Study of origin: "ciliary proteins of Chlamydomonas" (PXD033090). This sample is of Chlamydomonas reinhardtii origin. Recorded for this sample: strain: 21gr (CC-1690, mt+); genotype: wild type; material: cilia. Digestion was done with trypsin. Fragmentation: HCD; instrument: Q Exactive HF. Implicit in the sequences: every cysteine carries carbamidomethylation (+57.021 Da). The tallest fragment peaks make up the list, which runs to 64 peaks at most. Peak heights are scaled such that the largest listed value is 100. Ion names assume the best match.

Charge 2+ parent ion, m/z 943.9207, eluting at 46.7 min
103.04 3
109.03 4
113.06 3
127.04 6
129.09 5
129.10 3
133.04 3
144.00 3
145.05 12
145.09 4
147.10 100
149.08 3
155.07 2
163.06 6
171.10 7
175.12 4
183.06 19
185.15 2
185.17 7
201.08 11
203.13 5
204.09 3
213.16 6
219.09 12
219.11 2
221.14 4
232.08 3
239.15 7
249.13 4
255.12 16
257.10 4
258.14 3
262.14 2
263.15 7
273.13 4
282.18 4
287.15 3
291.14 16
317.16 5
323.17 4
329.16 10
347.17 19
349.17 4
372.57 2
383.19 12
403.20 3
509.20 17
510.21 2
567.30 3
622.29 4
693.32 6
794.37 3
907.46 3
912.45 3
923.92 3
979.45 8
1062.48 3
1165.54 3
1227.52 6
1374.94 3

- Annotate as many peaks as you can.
  262.14: y2, 349.17: y3, 509.20: y4, 622.29: y5, 693.32: y6, 794.37: y7, 979.45: y10, 213.16: b2, 129.10: y1-H2O, 1062.48: y11-CH4SO, 282.18: b3-H2O, 185.17: a2, 133.04: imm C(cam)

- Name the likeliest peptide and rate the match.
  VLSACETM[Oxidation]GGATAICSDK (99%)

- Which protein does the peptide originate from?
  Calcium-transporting ATPase (CHLRE_16g681750v5, A0A2K3CV07), residues 393 to 410; number of other genes with the same peptide: 1.

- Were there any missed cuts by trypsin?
  Zero missed sites.

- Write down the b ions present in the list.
  b2.